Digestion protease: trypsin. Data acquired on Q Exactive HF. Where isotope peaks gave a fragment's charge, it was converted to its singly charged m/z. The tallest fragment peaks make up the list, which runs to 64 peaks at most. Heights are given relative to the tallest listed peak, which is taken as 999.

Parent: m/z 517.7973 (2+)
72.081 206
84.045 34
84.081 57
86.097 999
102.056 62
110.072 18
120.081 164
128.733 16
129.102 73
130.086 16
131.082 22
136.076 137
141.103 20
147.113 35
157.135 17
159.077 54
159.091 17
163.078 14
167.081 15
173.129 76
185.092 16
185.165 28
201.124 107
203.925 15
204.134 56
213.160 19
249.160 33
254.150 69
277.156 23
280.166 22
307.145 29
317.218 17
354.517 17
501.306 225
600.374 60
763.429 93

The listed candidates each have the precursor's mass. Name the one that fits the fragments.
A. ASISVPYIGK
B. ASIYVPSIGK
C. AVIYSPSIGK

(B)
b and y ions with a match: 5 for A, 7 for B and 4 for C.

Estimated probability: 0.99
Peak annotations: {"72.081": "Imm-V", "84.081": "Imm-K-17", "86.097": "Imm-L/I", "129.102": "y1-18", "130.086": "y1-17", "131.082": "a2", "136.076": "Imm-Y", "147.113": "y1", "159.077": "b2", "167.081": "internal PS-18", "173.129": "internal SI-28", "185.092": "internal PS", "201.124": "internal SI", "204.134": "y2", "249.160": "internal IY-28", "254.150": "b3-18", "277.156": "internal IY", "317.218": "y3", "501.306": "y5", "600.374": "y6", "763.429": "y7"}